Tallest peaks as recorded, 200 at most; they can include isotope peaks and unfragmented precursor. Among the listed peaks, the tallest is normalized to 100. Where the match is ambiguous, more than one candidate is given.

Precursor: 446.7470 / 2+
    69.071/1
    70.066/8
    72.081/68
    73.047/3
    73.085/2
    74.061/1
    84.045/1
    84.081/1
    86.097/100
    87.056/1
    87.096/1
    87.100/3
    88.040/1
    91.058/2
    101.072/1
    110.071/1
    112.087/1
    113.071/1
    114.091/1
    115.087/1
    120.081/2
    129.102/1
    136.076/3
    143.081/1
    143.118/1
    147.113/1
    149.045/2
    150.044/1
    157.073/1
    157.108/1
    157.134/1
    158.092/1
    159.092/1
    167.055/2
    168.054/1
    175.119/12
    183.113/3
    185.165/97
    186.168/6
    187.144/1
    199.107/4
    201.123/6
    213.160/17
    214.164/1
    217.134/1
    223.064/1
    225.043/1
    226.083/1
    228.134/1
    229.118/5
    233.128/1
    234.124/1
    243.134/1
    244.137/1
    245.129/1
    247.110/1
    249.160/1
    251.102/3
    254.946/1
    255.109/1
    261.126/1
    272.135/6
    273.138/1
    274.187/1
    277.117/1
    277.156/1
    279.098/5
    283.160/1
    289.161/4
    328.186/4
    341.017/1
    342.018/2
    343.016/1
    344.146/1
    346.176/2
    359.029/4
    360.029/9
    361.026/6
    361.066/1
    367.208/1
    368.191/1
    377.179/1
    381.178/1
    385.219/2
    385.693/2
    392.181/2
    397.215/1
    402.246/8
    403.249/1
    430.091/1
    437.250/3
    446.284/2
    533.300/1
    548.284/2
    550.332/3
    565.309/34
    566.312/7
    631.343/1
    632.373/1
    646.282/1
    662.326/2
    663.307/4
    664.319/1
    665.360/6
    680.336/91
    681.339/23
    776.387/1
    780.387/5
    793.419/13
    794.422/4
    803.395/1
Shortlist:
* VIDYLNR (99%)
Modifications: none; Molecular formula: C40H65N11O12; Calculated mass: 891.4814 Da; Intensity explained: 84%; Source protein: Bacterioferritin (bfr, A0A3G8M880); Residues: 7-13; Residues the ladder does not order: none
Ions assigned:
72.081,Imm-V
73.085,Imm-V isotope
86.097,Imm-L/I
87.056,Imm-N
87.100,Imm-L/I isotope
88.040,Imm-D
112.087,Imm-R-NH3
136.076,Imm-Y
157.108,y1-H2O
158.092,y1-NH3
175.119,y1
185.165,a2
186.168,a2 isotope
201.123,int. ID-CO
213.160,b2
214.164,b2 isotope
228.134,int. LN
229.118,int. ID
249.160,int. YL-CO
251.102,int. DY-CO
272.135,y2-NH3
273.138,y2-NH3 isotope
277.156,int. YL
279.098,int. DY
283.160,y4++
289.161,y2
328.186,b3
385.219,y3-NH3
392.181,int. IDY
397.215,y6++
402.246,y3
403.249,y3 isotope
548.284,y4-NH3
565.309,y4
566.312,y4 isotope
662.326,y5-H2O
663.307,y5-NH3
680.336,y5
681.339,y5 isotope
776.387,y6-NH3
793.419,y6
794.422,y6 isotope

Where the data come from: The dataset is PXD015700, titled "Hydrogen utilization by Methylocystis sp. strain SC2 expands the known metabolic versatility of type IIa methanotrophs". Origin (species): Methylocystis hydrogenophila. Experimental condition: strain: SC2; material: cells. Enzyme used for proteolysis: trypsin. Instrument = Q Exactive.